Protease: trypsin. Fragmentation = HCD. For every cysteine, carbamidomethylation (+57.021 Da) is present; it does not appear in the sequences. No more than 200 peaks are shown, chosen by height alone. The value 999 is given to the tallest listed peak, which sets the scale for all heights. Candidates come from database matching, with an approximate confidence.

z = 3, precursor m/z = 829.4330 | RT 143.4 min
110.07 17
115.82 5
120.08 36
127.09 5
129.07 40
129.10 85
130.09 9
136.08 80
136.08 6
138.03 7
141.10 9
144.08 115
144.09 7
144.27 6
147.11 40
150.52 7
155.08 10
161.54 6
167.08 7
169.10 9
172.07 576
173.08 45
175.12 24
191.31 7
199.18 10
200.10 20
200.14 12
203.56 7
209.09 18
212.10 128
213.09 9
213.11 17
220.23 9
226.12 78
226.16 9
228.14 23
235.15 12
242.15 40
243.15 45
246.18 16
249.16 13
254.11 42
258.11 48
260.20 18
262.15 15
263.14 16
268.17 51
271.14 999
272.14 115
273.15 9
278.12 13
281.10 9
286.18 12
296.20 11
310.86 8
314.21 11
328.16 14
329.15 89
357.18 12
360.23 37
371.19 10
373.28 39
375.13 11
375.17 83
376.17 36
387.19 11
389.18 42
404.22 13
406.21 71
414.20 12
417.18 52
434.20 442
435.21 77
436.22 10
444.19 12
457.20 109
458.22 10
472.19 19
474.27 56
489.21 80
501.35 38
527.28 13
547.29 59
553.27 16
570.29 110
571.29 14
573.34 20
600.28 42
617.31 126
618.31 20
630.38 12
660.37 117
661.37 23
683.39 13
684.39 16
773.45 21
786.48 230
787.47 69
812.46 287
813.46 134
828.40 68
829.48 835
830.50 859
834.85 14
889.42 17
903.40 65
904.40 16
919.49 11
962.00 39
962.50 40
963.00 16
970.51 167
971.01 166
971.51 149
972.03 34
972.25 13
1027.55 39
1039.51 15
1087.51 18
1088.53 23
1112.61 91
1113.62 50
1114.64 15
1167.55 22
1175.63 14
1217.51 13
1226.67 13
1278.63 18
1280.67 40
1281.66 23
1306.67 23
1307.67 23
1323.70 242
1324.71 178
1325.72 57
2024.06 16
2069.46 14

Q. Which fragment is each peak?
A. [(129.10, "y(1)-H2O+"), (130.09, "y(1)-NH3+"), (136.08, "imm Y"), (144.08, "a(1)+"), (147.11, "y(1)+"), (172.07, "b(1)+"), (173.08, "b(1)+ 13C"), (212.10, "internal PN"), (213.11, "internal PN 13C"), (226.16, "internal KP"), (235.15, "internal VY-CO"), (242.15, "internal QI"), (243.15, "a(2)+"), (246.18, "y(2)+"), (254.11, "b(2)-NH3+"), (263.14, "internal VY"), (271.14, "b(2)+"), (272.14, "b(2)+ 13C"), (273.15, "b(2)+ 13C2"), (278.12, "internal NY"), (328.16, "internal VNN"), (360.23, "y(3)+"), (375.17, "internal PNY"), (376.17, "internal PNY 13C"), (406.21, "a(3)+"), (417.18, "b(3)-NH3+"), (434.20, "b(3)+"), (435.21, "b(3)+ 13C"), (436.22, "b(3)+ 13C2"), (474.27, "y(4)+"), (489.21, "internal PNYN"), (547.29, "b(4)+"), (573.34, "y(5)+"), (617.31, "internal PNYNK"), (618.31, "internal PNYNK 13C"), (660.37, "y(6)+"), (661.37, "y(6)+ 13C"), (773.45, "y(7)+"), (962.00, "y(17)-NH3++"), (962.50, "y(17)-NH3++ 13C"), (963.00, "y(17)-NH3++ 13C2"), (970.51, "y(17)++"), (971.01, "y(17)++ 13C"), (971.51, "y(17)++ 13C2"), (1112.61, "y(10)+"), (1113.62, "y(10)+ 13C"), (1226.67, "y(11)+"), (1306.67, "y(12)-NH3+"), (1307.67, "y(12)-NH3+ 13C"), (1323.70, "y(12)+"), (1324.71, "y(12)+ 13C"), (1325.72, "y(12)+ 13C2")]

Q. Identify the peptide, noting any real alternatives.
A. [Carbamyl]-QVYIPNYNKPNPNQISVNNVK
Match confidence: almost certain, 99%
Also possible: n/a

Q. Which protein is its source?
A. Metastasis-associated protein MTA1 (MTA1, Q13330), residues 353 to 373.

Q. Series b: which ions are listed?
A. b1, b2, b3 and b4.

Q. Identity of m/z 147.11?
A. The peak at m/z 147.11 is assigned to y(1)+, which represents the last residue (K), charge 1+.

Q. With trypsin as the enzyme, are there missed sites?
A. No.